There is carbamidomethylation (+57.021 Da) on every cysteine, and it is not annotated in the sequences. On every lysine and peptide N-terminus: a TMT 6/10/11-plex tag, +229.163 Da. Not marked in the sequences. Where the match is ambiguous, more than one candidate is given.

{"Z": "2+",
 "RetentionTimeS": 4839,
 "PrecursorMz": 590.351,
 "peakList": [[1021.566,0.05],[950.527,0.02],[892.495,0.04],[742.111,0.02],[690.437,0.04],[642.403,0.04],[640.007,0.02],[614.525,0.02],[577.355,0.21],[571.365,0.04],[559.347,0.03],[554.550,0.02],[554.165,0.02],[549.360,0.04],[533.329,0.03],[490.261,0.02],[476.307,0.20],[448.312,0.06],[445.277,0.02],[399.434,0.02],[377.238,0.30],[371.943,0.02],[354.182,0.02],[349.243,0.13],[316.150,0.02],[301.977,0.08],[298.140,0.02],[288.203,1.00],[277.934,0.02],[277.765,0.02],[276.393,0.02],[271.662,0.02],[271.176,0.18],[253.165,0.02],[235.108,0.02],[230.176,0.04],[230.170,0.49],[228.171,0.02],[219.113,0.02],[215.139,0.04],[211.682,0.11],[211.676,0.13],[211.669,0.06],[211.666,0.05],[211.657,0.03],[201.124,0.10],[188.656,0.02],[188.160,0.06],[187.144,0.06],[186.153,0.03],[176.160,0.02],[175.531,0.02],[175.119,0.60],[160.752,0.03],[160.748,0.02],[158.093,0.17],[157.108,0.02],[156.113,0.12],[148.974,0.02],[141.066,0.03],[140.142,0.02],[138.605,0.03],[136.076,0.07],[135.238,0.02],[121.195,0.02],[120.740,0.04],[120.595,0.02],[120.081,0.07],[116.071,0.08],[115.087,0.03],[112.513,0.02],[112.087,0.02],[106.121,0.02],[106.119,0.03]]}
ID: FVTISDLR
Posterior probability: 99%
Next best: none found
Modifications: only the fixed ones | Calculated monoisotopic mass: 1178.6862 Da | Explained intensity: 68% | Backbone bonds with an ion: 6 of 7 | From protein: Pre-mRNA-processing-splicing factor 8 (Prp8, A1Z8U0) | Protein positions: 2174-2181 | Species: Drosophila melanogaster | Stretches of unproven order: S5-D6
Assigned peaks:
- y1 +R, 175.119
- y2 +L, 288.203
- y4 +SD, 490.261
- b1 +F, 377.238
- b2 +V, 476.307
- b3 +T, 577.355
- b4 +I, 690.437
- b6 +SD, 892.495
- y1-H2O, 157.108
- y1-NH3, 158.093
- y2-NH3, 271.176
- b3-H2O, 559.347
- a1, 349.243
- a2, 448.312
- a3, 549.360
- int(TI-CO), 187.144
- int(VT), 201.124
- int(TI), 215.139
- int(ISD-H2O), 298.140
- int(ISD), 316.150
- imm R-NH3, 112.087
- imm F, 120.081
- tag ion, 230.170

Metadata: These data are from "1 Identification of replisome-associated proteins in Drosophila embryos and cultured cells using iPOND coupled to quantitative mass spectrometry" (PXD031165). Origin (species): Drosophila melanogaster. Sample conditions: material: whole embryos; time: 3-5 h after egg laying (post-MZT); extract: iPOND streptavidin pull-down of EdU-labelled nascent chromatin; multiplexed conditions: EdU pulse and thymidine chase replicates. Digestion was done with trypsin. Precursor fragmentation: HCD.